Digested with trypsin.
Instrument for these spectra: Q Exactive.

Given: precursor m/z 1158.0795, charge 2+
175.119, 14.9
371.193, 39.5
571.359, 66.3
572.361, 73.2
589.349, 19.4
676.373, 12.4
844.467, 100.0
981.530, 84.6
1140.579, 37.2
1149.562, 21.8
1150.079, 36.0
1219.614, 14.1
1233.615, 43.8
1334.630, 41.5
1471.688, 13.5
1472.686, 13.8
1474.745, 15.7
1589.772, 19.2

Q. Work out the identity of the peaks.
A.
y1: 175.119
b3: 371.193
y5: 589.349
y6: 676.373
y8: 844.467
y9: 981.530
p-NH3²⁺: 1149.562
b11: 1219.614
y11: 1233.615
b12: 1334.630
b13: 1471.688
b13 13C: 1472.686
y13: 1474.745
y14: 1589.772

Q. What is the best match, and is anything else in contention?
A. IEQIGNADQIHDHPASPFVAR
Chance of being right: 0.99